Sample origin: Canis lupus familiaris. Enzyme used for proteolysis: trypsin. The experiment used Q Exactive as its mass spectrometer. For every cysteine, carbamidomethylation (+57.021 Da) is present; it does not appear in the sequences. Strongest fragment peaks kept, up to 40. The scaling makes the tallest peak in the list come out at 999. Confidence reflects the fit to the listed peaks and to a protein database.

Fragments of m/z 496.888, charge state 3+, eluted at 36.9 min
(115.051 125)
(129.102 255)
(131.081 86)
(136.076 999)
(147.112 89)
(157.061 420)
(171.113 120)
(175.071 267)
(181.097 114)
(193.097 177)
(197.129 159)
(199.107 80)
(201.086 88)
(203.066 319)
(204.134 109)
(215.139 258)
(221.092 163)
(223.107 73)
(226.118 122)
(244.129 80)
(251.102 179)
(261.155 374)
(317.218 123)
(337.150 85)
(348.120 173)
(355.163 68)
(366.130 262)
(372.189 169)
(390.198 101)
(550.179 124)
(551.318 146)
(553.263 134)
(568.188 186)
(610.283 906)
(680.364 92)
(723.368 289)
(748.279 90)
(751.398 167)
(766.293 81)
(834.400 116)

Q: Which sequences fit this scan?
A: SDYSDPTIGYENK
Reliability: very high
Alternatives: none found

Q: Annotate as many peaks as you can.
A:
m/z 136.076: immonium Y
m/z 610.283: y5
m/z 261.155: y2
m/z 203.066: b2
m/z 723.368: y6
m/z 175.071: a2
m/z 366.130: b3
m/z 215.139: int TI
m/z 129.102: y1-H2O
m/z 568.188: b5
m/z 251.102: int YS
m/z 193.097: int GY-CO
m/z 348.120: b3-H2O
m/z 372.189: y3-H2O
m/z 221.092: int GY
m/z 197.129: int TI-H2O
m/z 553.263: y4
m/z 550.179: b5-H2O
m/z 171.113: int IG
m/z 181.097: int PT-H2O
m/z 390.198: y3
m/z 748.279: b7-H2O
m/z 147.112: y1
m/z 131.081: y2 2+
m/z 766.293: b7
m/z 244.129: y2-NH3
m/z 199.107: int PT
m/z 223.107: int YS-CO